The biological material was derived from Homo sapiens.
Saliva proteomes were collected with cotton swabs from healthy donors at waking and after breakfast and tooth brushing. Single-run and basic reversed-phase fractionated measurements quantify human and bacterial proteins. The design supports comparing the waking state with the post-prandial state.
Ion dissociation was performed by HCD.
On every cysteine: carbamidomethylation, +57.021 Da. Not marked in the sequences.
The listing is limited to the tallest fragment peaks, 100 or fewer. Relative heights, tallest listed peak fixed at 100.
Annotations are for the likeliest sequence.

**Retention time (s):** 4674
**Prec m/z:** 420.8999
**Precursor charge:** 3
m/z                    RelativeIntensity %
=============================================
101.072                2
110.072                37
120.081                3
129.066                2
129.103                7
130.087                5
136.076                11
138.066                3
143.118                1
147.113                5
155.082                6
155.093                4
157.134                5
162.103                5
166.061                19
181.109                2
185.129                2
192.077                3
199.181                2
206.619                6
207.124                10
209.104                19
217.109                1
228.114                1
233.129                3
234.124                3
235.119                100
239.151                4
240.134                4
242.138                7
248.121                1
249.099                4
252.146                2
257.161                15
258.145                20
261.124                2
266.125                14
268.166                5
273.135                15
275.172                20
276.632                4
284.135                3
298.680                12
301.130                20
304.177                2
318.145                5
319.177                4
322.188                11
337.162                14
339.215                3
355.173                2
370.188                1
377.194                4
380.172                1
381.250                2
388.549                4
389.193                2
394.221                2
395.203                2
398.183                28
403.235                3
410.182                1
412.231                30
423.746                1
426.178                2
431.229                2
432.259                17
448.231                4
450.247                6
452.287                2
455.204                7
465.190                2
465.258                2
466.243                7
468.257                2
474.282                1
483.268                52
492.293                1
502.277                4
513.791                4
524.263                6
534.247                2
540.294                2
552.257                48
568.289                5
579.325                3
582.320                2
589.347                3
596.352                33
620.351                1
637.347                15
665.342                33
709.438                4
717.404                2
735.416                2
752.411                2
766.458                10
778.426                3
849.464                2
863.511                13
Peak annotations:
m/z 147.113: y(1)
m/z 275.172: y(2)
m/z 412.231: y(3)
m/z 206.619: y(3)²⁺
m/z 483.268: y(4)
m/z 242.138: y(4)²⁺
m/z 596.352: y(5)
m/z 298.680: y(5)²⁺
m/z 709.438: y(6)
m/z 766.458: y(7)
m/z 863.511: y(8)
m/z 432.259: y(8)²⁺
m/z 513.791: y(9)²⁺
m/z 582.320: y(10)²⁺
m/z 388.549: y(10)³⁺
m/z 235.119: b(2)
m/z 398.183: b(3)
m/z 248.121: b(4)²⁺
m/z 552.257: b(5)
m/z 276.632: b(5)²⁺
m/z 665.342: b(6)
m/z 778.426: b(7)
m/z 849.464: b(8)
m/z 129.103: y(1)-H2O
m/z 130.087: y(1)-NH3
m/z 257.161: y(2)-H2O
m/z 258.145: y(2)-NH3
m/z 394.221: y(3)-H2O
m/z 395.203: y(3)-NH3
m/z 465.258: y(4)-H2O
m/z 466.243: y(4)-NH3
m/z 579.325: y(5)-NH3
m/z 423.746: y(8)-NH3²⁺
m/z 217.109: b(2)-H2O
m/z 380.172: b(3)-H2O
m/z 534.247: b(5)-H2O
m/z 207.124: a(2)
m/z 370.188: a(3)
m/z 524.263: a(5)
m/z 637.347: a(6)
m/z 155.082: int(PG)
m/z 157.134: int(LA-CO)
m/z 181.109: int(AH-CO)
m/z 185.129: int(LA)
m/z 209.104: int(AH)
m/z 233.129: int(YP-CO)
m/z 261.124: int(YP)
m/z 266.125: int(HQ)
m/z 268.166: int(PGL)
m/z 273.135: int(HY-CO)
m/z 301.130: int(HY)
m/z 318.145: int(YPG)
m/z 322.188: int(LAH)
m/z 337.162: int(AHQ)
m/z 381.250: int(PGLL)
m/z 431.229: int(YPGL)
m/z 450.247: int(LAHQ)
m/z 452.287: int(PGLLA)
m/z 455.204: int(HYPG)
m/z 589.347: int(PGLLAH)
m/z 101.072: imm. Q
m/z 110.072: imm. H
m/z 136.076: imm. Y
Proposed sequence: PHYPGLLAHQK, confident
Mods: none
Formula: C59H89N17O14
Theoretical neutral mass: 1259.6775 Da
Protein match: Mucin-7 (MUC7, Q8TAX7)
Neutral mass: 1259.678 Da